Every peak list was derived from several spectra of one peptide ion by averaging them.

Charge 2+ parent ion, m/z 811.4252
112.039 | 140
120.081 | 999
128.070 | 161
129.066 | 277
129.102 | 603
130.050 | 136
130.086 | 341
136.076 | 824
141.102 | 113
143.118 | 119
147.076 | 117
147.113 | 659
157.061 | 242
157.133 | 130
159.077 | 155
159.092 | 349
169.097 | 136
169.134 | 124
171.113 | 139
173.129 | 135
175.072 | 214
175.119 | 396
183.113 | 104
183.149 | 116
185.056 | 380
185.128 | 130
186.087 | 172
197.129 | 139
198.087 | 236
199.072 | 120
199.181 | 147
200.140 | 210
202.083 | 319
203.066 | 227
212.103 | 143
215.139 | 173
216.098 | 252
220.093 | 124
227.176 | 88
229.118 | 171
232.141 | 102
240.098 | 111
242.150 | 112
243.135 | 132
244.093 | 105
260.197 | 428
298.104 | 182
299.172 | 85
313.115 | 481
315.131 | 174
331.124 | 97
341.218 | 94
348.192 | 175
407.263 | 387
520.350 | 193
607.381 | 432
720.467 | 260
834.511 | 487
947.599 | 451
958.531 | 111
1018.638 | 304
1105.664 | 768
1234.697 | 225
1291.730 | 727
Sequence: N[Deamidated]SQGESALNLSLFLK - likely; NSQ[Deamidated]GESALNLSLFLK - unlikely
Source protein: Protein YdgA (ydgA, P77804)
Species: Escherichia coli
Fragment assignments under the best match:
120.081 → Imm-F
129.102 → y1-H2O
130.086 → y1-NH3
147.113 → y1
157.133 → int. AL-CO
159.077 → int. SA
175.072 → a2
185.056 → b2-H2O
185.128 → int. AL
186.087 → int. QG
198.087 → int. SQ-H2O
203.066 → b2
216.098 → int. SQ
260.197 → y2
299.172 → int. ALN
313.115 → b3-H2O
315.131 → int. QGE
331.124 → b3
341.218 → int. LNL
348.192 → int. SLF
407.263 → y3
520.350 → y4
607.381 → y5
720.467 → y6
834.511 → y7
947.599 → y8
1018.638 → y9
1105.664 → y10
1234.697 → y11
1291.730 → y12

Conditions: The biological material was derived from Escherichia coli. Dissociation method: HCD.